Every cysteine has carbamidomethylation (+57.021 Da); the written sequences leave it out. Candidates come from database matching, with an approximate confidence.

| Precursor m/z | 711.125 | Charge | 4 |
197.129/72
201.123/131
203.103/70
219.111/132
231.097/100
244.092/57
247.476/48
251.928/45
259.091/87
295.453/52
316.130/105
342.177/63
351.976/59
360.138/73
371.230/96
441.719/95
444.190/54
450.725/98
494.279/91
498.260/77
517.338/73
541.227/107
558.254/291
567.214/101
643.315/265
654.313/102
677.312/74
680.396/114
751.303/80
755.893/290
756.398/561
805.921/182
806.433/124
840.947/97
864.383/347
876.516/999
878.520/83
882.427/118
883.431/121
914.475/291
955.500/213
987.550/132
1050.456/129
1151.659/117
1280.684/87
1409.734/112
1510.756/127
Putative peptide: LSENNIQTIFAVTEEFQPVYKELK selected as M+1 - 0.90
Mods: none
Formula: C130H202N30O41
Intensity explained: 68%
Bond coverage: 11 of 23
Observed mass: 2840.471 Da (M+1 peak)
Fragment annotation: 876.52 = y_7+; 756.40 = y_12++ isotope; 558.25 = b_5+; 914.48 = y_15++; 755.89 = y_12++; 219.11 = int(FA); 987.55 = y_8-NH3+; 201.12 = b_2+; 1510.76 = y_12+; 883.43 = b_8-NH3+; 882.43 = b_8-H2O+; 1151.66 = y_9+; 680.40 = y_5+; 1409.73 = y_11+; 541.23 = b_5-NH3+; 654.31 = b_6-NH3+; 231.10 = int(TE); 840.95 = y_14++; 371.23 = y_3-H2O+; 494.28 = y_8-NH3++; 1280.68 = y_10+; 259.09 = int(EE); 360.14 = int(TEE); 517.34 = y_4+; 197.13 = int(PV); 203.10 = int(TE-CO); 342.18 = int(NNI); 244.09 = int(EN)

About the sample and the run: The sample was prepared from Homo sapiens. Conditions of this sample: material: extracellular vesicles from monocyte-derived macrophages. Proteolysis was carried out with trypsin. Fragmentation | HCD.